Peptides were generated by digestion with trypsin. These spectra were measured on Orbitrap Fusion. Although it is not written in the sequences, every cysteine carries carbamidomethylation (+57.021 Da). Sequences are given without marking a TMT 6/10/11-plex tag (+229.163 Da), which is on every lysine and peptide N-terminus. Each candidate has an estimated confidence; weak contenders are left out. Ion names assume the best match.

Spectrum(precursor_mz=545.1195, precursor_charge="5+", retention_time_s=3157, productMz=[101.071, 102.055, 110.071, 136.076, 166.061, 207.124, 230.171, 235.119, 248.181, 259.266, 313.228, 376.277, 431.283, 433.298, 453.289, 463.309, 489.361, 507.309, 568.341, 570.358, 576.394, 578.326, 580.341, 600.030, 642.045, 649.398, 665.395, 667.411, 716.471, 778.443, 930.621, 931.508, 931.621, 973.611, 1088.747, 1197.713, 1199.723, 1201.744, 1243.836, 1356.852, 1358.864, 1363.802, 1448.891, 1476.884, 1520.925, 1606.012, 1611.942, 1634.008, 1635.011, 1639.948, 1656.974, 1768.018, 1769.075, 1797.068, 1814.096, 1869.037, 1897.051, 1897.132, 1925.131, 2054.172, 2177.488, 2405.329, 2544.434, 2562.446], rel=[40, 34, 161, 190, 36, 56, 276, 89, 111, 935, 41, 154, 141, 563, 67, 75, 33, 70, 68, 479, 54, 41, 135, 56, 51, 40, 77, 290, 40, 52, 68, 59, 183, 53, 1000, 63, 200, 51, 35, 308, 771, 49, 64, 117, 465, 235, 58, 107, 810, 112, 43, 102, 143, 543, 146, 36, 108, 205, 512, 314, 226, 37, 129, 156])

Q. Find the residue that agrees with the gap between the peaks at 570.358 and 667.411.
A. The match is proline (P): gap 97.053, residue mass 97.053.

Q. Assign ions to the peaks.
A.
b8	1635.011
b6	1358.864
y2	433.298
y3	570.358
y4	667.411
cleaved tag	230.171
imm. Y	136.076
imm. H	110.071
y1	376.277
b9+++	600.030
y5-H2O	778.443
y4-H2O	649.398
b2	716.471
imm. Q	101.071
b5	1243.836
imm. E	102.055

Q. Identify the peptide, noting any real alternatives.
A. KEGLKDYLYQEPHGK 99%

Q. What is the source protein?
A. Spore coat protein G (cotG, P39801), residues 18 to 32.